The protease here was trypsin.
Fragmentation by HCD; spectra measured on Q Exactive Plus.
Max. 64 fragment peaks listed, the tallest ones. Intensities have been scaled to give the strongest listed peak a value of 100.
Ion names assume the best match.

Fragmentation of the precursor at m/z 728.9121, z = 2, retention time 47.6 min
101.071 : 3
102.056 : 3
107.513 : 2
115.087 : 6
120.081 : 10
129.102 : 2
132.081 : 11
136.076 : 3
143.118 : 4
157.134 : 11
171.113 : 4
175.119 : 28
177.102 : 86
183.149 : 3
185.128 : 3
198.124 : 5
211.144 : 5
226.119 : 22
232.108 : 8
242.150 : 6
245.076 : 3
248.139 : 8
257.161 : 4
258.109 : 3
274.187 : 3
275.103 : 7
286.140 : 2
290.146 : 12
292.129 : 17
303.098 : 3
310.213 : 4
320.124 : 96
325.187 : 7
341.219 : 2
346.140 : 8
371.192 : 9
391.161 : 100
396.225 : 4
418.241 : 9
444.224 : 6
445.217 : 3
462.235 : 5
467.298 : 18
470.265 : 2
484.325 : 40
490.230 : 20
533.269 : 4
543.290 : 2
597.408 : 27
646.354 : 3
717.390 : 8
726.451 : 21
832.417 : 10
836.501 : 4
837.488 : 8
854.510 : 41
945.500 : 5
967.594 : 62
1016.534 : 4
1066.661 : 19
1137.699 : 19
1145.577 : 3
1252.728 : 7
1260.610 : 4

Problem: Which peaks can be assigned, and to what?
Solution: 101.07 -> imm(Q); 102.06 -> imm(E); 120.08 -> imm(F); 143.12 -> internal AV-28; 171.11 -> internal AV; 175.12 -> y1; 177.10 -> a1; 183.15 -> internal IP-28; 211.14 -> internal IP; 242.15 -> internal LQ; 257.16 -> y2-17; 258.11 -> internal QE; 274.19 -> y2; 286.14 -> internal DAV; 292.13 -> a2; 310.21 -> internal PLV; 320.12 -> b2; 341.22 -> internal VLQ; 371.19 -> internal LQE; 391.16 -> b3; 462.24 -> a4; 467.30 -> y4-17; 470.27 -> internal VLQE; 484.33 -> y4; 490.23 -> b4; 597.41 -> y5; 726.45 -> y6; 836.50 -> y7-18; 837.49 -> y7-17; 854.51 -> y7; 967.59 -> y8; 1066.66 -> y9; 1137.70 -> y10; 1252.73 -> y11

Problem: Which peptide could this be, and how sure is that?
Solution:
- (+57.02)-FDAVLQEIPLVR (confidence 90%)

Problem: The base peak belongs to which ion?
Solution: The peak at m/z 391.161 comes from b3, that is, the first 3 residues (FDA), charge 1+.

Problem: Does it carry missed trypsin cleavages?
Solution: No missed cleavages.

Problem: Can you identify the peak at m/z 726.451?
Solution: At m/z 726.451: y6, corresponding to the last 6 residues (EIPLVR), charge 1+.